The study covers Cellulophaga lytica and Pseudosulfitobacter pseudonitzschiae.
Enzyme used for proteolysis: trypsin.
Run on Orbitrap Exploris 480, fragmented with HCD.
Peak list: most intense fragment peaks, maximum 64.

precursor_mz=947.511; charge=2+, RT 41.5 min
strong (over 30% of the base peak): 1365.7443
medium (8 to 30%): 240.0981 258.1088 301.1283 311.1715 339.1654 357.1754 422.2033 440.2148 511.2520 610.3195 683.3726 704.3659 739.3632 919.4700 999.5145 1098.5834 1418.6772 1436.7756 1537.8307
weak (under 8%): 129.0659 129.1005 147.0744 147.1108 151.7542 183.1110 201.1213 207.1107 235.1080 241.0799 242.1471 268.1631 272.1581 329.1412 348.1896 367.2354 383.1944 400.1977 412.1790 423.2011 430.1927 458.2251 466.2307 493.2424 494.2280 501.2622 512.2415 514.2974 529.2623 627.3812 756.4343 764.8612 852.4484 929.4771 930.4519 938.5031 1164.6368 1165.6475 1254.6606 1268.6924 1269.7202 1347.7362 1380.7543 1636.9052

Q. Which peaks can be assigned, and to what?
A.
* 147.1108 = y1 +K
* 610.3195 = y6
* 739.3632 = y7 +E
* 852.4484 = y8 +I
* 999.5145 = y9 +F
* 1098.5834 = y10 +V
* 1268.6924 = y12 +GL
* 1365.7443 = y13 +P
* 683.3726 = y13 2+
* 1436.7756 = y14 +A
* 1537.8307 = y15 +T
* 1636.9052 = y16 +V
* 258.1088 = b2 +EQ
* 357.1754 = b3 +V
* 458.2251 = b4 +T
* 529.2623 = b5 +A
* 1347.7362 = y13-H2O
* 240.0981 = b2-H2O
* 241.0799 = b2-NH3
* 339.1654 = b3-H2O
* 440.2148 = b4-H2O
* 511.2520 = b5-H2O
* 938.5031 = prec-H2O 2+
* 367.2354 = int PGLV

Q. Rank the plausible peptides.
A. EQVTAPGLVFIEGGTFTK 90%

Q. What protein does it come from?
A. Gliding motility-associated lipoprotein GldJ (Celly_2068, F0REB5, Cellulophaga lytica), residues 54 to 71.

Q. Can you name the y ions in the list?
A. y1, y6, y7, y8, y9, y10, y12, y13, y14, y15 and y16.